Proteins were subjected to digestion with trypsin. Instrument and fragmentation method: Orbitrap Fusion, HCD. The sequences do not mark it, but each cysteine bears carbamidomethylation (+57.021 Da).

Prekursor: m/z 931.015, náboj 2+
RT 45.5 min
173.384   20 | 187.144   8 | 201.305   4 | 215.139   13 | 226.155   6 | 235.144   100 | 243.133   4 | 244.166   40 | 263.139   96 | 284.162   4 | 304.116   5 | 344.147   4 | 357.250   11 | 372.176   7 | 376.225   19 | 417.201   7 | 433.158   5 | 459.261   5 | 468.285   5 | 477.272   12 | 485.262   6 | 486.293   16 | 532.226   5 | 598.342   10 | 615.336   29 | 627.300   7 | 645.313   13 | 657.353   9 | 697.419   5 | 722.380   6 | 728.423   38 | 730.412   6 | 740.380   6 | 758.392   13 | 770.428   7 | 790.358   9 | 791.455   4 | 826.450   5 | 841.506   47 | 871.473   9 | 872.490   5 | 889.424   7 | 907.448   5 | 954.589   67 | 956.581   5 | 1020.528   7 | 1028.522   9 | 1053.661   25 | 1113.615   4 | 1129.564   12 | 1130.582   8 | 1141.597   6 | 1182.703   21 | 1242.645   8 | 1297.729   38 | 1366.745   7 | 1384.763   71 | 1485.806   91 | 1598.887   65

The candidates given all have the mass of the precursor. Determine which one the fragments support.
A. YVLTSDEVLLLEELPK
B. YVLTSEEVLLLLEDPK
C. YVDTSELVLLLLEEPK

A, which is YVLTSDEVLLLEELPK. b and y ions that find a matching peak: 18 for A, 8 for B and 10 for C.

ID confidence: 0.99
Peak annotations:
187.144	int. LT-CO
215.139	int. LT
226.155	y2-H2O
235.144	a2
243.133	int. LE
244.166	y2
263.139	b2
304.116	int. TSD
344.147	int. DEV
357.250	y3
372.176	int. LEE
376.225	b3
417.201	int. LTSD
433.158	int. TSDE
459.261	b4-H2O
468.285	y4-H2O
477.272	b4
485.262	int. LLEE
486.293	y4
615.336	y5
728.423	y6
790.358	b7-H2O
841.506	y7
889.424	b8-H2O
907.448	b8
954.589	y8
1020.528	b9
1053.661	y9
1182.703	y10
1297.729	y11
1366.745	y12-H2O
1384.763	y12
1485.806	y13
1598.887	y14